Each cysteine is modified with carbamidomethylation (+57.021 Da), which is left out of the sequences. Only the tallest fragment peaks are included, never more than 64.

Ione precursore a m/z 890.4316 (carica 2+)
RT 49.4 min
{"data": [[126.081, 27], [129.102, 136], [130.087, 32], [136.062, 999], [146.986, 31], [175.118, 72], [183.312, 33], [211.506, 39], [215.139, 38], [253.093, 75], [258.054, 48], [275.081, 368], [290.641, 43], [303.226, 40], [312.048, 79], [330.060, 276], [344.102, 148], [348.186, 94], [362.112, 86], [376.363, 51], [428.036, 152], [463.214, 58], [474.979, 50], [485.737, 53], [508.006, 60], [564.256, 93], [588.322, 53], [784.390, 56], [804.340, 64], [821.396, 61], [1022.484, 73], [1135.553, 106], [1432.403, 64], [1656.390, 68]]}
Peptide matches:
#1 NCSLAVLNSGSLTDNSK (secure, 99%)
Modified residues: only the fixed ones | Elemental formula: C71H122N22O29S | Theoretical neutral mass: 1778.8469 Da | Precursor error: +1.0 ppm | Residues the ladder does not order: N1-C2, L4-V6, N8-S9, G10-L12, N15-K17
Fragment assignments: y1-H2O (129.10); y1-NH3 (130.09); b2-NH3 (258.05); b2 (275.08); b3-H2O (344.10); y3 (348.19); b3 (362.11); y4 (463.21); y5 (564.26); y8 (821.40); y10 (1022.48); y11 (1135.55)

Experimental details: enzyme=trypsin.